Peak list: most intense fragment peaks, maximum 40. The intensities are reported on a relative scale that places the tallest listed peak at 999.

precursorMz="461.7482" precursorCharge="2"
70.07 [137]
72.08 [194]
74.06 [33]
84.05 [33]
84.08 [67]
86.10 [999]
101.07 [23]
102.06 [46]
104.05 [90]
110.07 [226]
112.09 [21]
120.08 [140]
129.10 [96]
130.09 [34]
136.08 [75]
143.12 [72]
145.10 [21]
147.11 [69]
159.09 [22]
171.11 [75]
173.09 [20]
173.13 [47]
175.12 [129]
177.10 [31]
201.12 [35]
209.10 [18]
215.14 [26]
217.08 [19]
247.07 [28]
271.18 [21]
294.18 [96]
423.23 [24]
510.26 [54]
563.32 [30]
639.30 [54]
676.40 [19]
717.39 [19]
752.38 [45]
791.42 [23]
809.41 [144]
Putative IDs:
  LGLESEFK (prob. 0.99)
Elemental formula: C42H67N9O14
Theoretical neutral mass: 921.4807 Da
Precursor mass error: +1.2 ppm
Matched intensity: 61%
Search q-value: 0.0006
Protein match: Acetylglutamate kinase (argB, A0ABY3ZAL0)
Species: Streptomyces rimosus
Order not fixed by the main ion series: S5-E6
Ions assigned: [(84.05, "Imm-E-H2O"), (84.08, "Imm-K-NH3"), (86.10, "Imm-L/I"), (102.06, "Imm-E"), (120.08, "Imm-F"), (129.10, "y1-H2O"), (130.09, "y1-NH3"), (143.12, "a2"), (147.11, "y1"), (171.11, "b2"), (217.08, "ES internal"), (294.18, "y2"), (510.26, "y4"), (639.30, "y5"), (752.38, "y6"), (809.41, "y7")]

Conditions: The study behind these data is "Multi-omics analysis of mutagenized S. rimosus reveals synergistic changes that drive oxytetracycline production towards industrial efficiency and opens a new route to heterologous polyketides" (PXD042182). The analysed material came from Streptomyces rimosus subsp. rimosus. Sample conditions: material: cells. Peptides were generated by digestion with trypsin. Analysis was carried out on Q Exactive HF. Processing: isotope clusters collapsed and converted to charge 1; other peaks left as measured.